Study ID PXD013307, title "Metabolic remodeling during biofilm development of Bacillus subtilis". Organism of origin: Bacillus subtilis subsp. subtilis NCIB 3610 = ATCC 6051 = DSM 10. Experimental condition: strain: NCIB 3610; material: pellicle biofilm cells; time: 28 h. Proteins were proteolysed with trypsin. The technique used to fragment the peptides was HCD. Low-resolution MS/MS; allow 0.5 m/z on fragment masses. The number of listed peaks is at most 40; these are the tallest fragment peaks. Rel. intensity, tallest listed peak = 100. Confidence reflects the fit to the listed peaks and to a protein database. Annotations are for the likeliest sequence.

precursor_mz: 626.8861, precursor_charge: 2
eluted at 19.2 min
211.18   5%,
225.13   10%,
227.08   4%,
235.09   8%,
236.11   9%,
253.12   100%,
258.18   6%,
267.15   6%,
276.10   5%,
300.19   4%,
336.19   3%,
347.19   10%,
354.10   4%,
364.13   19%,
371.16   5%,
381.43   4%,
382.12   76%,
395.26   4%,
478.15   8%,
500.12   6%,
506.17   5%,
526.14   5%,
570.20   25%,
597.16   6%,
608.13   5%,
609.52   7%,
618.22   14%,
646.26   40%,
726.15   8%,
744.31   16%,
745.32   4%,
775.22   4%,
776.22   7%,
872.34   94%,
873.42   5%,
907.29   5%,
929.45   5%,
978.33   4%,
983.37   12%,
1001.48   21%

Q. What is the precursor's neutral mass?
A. 1251.758 Da = 2 × (m/z − 1.00728).

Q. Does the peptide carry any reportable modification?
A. Negative.

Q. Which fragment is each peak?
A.
ion	m/z
y6	744.31
y7	872.34
y8	929.45
y10(2+)	570.20
b2	211.18
y6 13C	745.32
y7 13C	873.42

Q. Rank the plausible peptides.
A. IPIGKPVHHVR
Posterior probability: 98%
Could also be: none

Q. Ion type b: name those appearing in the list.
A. b2.

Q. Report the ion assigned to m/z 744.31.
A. Peak at m/z 744.31, assigned y6: the last 6 residues (PVHHVR), charge 1+.